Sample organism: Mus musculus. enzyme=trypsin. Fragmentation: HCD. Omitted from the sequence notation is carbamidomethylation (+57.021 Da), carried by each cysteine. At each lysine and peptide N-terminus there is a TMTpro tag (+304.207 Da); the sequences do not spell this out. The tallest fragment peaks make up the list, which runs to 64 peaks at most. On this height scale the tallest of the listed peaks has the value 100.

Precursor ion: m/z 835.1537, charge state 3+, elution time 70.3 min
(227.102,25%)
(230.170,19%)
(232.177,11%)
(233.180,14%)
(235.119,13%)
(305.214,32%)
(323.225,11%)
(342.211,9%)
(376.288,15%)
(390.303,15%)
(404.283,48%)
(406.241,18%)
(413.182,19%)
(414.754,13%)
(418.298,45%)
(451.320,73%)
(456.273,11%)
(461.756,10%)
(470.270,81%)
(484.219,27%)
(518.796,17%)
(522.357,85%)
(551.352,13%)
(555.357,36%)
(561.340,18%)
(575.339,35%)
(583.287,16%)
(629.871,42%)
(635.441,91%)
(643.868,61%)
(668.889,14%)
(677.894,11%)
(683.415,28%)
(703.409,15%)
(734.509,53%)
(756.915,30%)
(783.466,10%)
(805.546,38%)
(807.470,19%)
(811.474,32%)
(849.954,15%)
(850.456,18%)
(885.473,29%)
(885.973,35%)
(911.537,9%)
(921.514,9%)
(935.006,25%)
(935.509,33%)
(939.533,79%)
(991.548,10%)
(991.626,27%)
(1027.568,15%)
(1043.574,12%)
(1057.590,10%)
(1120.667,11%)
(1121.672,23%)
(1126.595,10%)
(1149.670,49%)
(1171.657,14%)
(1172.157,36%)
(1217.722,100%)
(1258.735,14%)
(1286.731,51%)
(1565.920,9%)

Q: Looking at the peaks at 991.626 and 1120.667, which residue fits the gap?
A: The gap comes to 129.041. The residue that fits is glutamate (E), residue mass 129.043.

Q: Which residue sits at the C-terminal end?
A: Lysine, symbol K.

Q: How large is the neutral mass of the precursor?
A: 2502.439 Da, calculated as (m/z − 1.00728) × 3.

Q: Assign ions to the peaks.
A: 227.102: internal PE, 235.119: internal HP, 305.214: tag ion, 342.211: b_3++, 390.303: a_1+, 406.241: b_4++, 413.182: internal PEW, 418.298: b_1+, 451.320: y_1+, 461.756: b_5-NH3++, 470.270: b_5++, 484.219: internal PEWA, 518.796: b_6++, 522.357: y_2+, 555.357: b_2+, 575.339: b_7++, 583.287: internal PEWAV, 635.441: y_3+, 643.868: b_8++, 668.889: y_9-H2O++, 677.894: y_9++, 683.415: b_3+, 734.509: y_4+, 756.915: b_10++, 805.546: y_5+, 811.474: b_4+, 849.954: b_11++, 850.456: b_11++ iso1, 885.473: b_12++, 885.973: b_12++ iso1, 911.537: a_5+, 921.514: b_5-H2O+, 935.006: b_13++, 935.509: b_13++ iso1, 939.533: b_5+, 991.548: b_14++, 991.626: y_6+, 1043.574: y_15++, 1120.667: y_7+, 1121.672: a_7+, 1149.670: b_7+, 1217.722: y_8+, 1258.735: a_8+, 1286.731: b_8+

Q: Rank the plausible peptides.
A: LHQQQPLHPEWAVLAK, probability 0.99